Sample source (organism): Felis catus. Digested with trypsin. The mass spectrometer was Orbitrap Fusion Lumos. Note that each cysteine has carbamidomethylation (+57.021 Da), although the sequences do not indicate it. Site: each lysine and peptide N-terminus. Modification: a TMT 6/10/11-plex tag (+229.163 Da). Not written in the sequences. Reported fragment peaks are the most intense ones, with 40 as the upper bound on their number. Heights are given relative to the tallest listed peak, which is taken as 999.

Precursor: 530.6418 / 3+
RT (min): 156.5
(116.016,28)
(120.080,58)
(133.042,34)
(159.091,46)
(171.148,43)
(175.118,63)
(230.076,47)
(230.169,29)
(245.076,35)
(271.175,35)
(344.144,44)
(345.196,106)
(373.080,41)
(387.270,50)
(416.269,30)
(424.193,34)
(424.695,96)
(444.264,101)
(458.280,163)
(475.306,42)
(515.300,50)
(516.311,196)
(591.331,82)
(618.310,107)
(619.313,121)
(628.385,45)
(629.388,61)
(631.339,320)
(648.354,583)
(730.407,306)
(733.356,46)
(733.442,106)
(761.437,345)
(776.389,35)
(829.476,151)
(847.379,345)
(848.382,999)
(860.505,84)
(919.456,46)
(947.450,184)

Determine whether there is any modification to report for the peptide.
Modifications to report: none.

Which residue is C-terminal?
R, arginine.

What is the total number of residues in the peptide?
The peptide is 12 residues long.

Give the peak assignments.
b4 648.354 | b5 761.437 | y5 631.339 | y6 730.407 | y4 516.311 | y7 829.476 | b1 345.196 | a5 733.442 | b2 444.264 | b6 860.505 | b3 591.331 | y1 175.118 | immonium F 120.080 | y3 387.270 | VDE internal 344.144 | y2-NH3 271.175 | DE internal 245.076 | a2 416.269 | intact tag 230.169

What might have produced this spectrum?
DVFGIVVDEVIR
Match confidence: very strong, 99%
Close rivals: n/a